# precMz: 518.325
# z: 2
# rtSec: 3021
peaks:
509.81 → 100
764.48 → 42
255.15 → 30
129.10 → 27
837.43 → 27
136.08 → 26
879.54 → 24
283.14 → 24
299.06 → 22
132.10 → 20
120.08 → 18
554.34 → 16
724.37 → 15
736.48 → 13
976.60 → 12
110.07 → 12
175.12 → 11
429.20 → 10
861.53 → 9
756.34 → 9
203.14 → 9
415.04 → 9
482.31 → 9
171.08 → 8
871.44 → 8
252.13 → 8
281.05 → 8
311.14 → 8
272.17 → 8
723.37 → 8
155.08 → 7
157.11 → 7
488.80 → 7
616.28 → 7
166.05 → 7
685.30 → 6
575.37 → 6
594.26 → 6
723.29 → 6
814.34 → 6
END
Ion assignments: {"175.12": "y1 +R", "272.17": "y2 +P", "482.31": "y4 +PL", "879.54": "y8", "554.34": "b5", "764.48": "b7 +PL", "861.53": "b8 +P", "157.11": "y1-18", "255.15": "y2-17", "736.48": "a7", "509.81": "precursor-17^2+"}
Peptide call: RGLQVPLPR (confidence 99%)
Mods: none; Molecular formula: C46H82N16O11; Theoretical neutral mass: 1034.6349 Da; Cleavages seen: 4 of 8; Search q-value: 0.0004; From protein: UDP-glucuronosyltransferase 1A4 (UGT1A4, P22310); Position in protein: 3-11; Observed mass: 1034.635 Da; Residues the ladder does not order: G2-V5, P6-L7

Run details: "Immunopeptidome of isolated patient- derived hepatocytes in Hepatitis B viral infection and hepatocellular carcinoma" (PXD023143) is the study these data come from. The sample was obtained from Homo sapiens. Experimental condition: extract: HLA-I bound peptides (immunoprecipitation). The samples were not digested with a protease. Spectra were recorded on Orbitrap Fusion Lumos using HCD fragmentation.